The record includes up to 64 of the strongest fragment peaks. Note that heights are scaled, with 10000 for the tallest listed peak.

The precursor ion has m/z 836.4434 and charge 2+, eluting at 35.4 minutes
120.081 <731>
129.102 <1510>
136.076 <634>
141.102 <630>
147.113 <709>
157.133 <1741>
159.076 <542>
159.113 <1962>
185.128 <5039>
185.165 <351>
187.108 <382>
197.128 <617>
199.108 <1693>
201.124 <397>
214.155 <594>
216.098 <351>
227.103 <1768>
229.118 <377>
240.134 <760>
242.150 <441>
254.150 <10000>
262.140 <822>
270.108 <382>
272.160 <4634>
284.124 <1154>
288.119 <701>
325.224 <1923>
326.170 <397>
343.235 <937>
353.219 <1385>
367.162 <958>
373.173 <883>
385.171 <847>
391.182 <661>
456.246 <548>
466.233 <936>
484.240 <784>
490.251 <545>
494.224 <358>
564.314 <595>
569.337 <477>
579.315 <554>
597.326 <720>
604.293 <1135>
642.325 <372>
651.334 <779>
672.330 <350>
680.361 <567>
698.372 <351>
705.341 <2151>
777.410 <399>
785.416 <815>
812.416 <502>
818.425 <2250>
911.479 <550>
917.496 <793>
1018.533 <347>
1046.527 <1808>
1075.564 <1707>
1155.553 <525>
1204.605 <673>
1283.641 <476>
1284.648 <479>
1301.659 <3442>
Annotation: [(254.150, "b3-H2O"), (185.128, "b2"), (272.160, "b3"), (1301.659, "y12"), (818.425, "y7"), (705.341, "y6"), (159.113, "internal SV-CO"), (227.103, "internal PE"), (157.133, "a2"), (1075.564, "y10"), (199.108, "internal PE-CO"), (129.102, "y1-H2O"), (353.219, "b4-H2O"), (284.124, "internal PEG"), (604.293, "y5"), (373.173, "y3-H2O"), (385.171, "internal PEGT"), (262.140, "y2"), (917.496, "y8"), (484.240, "internal PEGTV"), (651.334, "y12²⁺"), (597.326, "b6"), (147.113, "y1"), (288.119, "internal EGT"), (1204.605, "y11"), (391.182, "y3"), (197.128, "internal VP"), (579.315, "b6-H2O"), (490.251, "y4"), (159.076, "internal AS"), (1284.648, "y12-H2O M+1"), (1283.641, "y12-H2O"), (201.124, "internal TV"), (326.170, "internal VPE"), (187.108, "internal SV"), (270.108, "internal EGT-H2O"), (229.118, "internal VE"), (642.325, "y12-H2O²⁺"), (216.098, "internal TN"), (1018.533, "y9")]
Call: LASVPEGTVLTNVEDK
Confidence: 99%
Mods: none
Elemental formula: C72H122N18O27
Calculated monoisotopic mass: 1670.8727 Da
Mass error: -0.3 ppm
Explained intensity: 77%
Bonds covered: 14 of 15
Peptide ends: one end was not made by the enzyme
Stretches of unproven order: L1-A2

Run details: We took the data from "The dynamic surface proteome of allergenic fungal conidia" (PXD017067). The study profiles surface-exposed and secreted proteins of allergenic fungal conidia by trypsin shaving, comparing the Aspergillus fumigatus surface proteome across growth temperatures and germination stages, and extends the comparison to Alternaria alternata, Penicillium rubens and Cladosporium herbarum. The sample: organism: Alternaria alternata; material: resting conidia. Proteins were proteolysed with trypsin. The measurements were made on Q Exactive.